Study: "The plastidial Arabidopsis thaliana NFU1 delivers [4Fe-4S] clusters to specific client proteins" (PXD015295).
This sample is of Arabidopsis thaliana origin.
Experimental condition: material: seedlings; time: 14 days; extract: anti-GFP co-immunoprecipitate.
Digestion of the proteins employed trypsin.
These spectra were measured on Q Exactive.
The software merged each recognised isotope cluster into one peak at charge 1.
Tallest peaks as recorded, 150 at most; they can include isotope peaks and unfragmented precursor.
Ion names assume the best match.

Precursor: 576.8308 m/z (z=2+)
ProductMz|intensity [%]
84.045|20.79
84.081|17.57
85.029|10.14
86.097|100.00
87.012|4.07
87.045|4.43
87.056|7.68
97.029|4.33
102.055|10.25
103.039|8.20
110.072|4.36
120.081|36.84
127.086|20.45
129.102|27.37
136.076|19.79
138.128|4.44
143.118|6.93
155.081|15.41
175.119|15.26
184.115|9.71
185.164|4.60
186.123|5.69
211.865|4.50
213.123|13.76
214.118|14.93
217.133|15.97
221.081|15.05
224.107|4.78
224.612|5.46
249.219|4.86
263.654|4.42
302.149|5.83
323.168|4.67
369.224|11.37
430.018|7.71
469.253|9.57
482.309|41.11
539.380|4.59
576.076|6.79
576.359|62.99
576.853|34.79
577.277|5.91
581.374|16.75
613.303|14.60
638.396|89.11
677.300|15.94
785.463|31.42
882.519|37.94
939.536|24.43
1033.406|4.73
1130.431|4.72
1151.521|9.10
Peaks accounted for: 86.097 immonium L/I; 638.396 y6; 482.309 y4; 882.519 y8; 120.081 immonium F; 785.463 y7; 939.536 y9; 127.086 internal GP-CO; 581.374 y5; 155.081 internal GP; 214.118 b2; 213.123 y2; 369.224 y3; 87.056 immonium N; 302.149 internal GPF; 186.123 a2
Match: VNGPFGVIRPP, 99%
Mods: none
Precursor mass error: +1.7 ppm
Intensity explained: 53%
Bond coverage: 8 of 10
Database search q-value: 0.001
Protein: 12S seed storage protein CRB (CRB, P15456)
Location: 244-254
Organism: Arabidopsis thaliana
Precursor neutral mass: 1151.647 Da
Order not fixed by the main ion series: V1-N2